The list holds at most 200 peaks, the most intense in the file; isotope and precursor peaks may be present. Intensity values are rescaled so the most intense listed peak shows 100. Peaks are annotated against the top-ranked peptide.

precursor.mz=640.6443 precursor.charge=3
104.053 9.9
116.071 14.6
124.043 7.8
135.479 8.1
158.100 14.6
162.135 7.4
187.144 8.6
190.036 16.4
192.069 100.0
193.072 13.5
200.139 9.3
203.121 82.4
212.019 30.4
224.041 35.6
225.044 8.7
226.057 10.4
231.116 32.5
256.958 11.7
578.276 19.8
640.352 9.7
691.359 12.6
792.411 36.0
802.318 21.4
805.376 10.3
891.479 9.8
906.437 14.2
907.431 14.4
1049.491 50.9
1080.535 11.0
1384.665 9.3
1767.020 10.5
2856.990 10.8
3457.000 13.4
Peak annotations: 578.276 = y5; 691.359 = y6 +L; 792.411 = y7 +T; 891.479 = y8 +V; 802.318 = b8; 200.139 = a2
Assignment: QVDDAASDLNVTLTDSQK - 90%
Modifications: none | Chemical formula: C78H130N22O34 | Precursor error: -0.5 ppm | Explained intensity: 16% | Backbone bonds with an ion: 5 of 17 | Taxon: Bacillus subtilis | Measured neutral mass: 1918.911 Da | Stretches of unproven order: Q1-D8, L9-N10, T14-K18

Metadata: The biological material was derived from Bacillus subtilis subsp. subtilis str. 168. Experimental condition: strain: 168. Proteolysis: trypsin. Source instrument: Q Exactive.